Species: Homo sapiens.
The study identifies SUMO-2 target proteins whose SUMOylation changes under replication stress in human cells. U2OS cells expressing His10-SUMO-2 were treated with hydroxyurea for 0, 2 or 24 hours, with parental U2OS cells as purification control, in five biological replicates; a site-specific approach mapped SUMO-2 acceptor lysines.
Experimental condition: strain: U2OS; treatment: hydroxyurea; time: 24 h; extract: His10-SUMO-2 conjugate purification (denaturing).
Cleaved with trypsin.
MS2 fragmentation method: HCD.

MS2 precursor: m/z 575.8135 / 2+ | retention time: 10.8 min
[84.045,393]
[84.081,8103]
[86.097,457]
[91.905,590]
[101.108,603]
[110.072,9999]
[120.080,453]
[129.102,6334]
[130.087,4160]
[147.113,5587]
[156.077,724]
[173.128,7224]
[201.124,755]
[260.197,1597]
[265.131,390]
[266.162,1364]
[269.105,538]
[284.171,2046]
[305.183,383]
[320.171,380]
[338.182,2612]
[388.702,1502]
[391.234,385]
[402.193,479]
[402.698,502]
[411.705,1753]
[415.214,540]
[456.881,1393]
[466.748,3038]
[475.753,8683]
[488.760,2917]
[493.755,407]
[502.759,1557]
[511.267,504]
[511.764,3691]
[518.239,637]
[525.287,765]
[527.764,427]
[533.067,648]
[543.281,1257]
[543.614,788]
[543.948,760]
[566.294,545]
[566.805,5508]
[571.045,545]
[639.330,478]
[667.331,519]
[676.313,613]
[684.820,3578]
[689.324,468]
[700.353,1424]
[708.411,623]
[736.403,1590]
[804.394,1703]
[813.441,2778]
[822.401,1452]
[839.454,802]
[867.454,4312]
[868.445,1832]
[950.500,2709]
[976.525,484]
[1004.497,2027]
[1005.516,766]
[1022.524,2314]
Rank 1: TVHLREMHK [99%]
Error: +4.1 ppm | Intensity explained: 70% | Bonds covered: 7 of 8 | Source protein: Zinc finger protein basonuclin-2 (BNC2, Q6ZN30) | Protein's organism: Homo sapiens
Fragment assignments:
147.113: y1
284.171: y2
415.214: y3
700.353: y5
813.441: y6
950.500: y7
475.753: y7(2+)
525.287: y8(2+)
201.124: b2
338.182: b3
736.403: b6
867.454: b7
1004.497: b8
502.759: b8(2+)
129.102: y1-H2O
130.087: y1-NH3
266.162: y2-H2O
466.748: y7-H2O(2+)
320.171: b3-H2O
493.755: b8-H2O(2+)
173.128: a2
708.411: a6
839.454: a7
566.805: precursor-H2O(2+)
269.105: MH internal
84.045: immonium E-H2O
84.081: immonium K-NH3
86.097: immonium L/I
101.108: immonium K
110.072: immonium H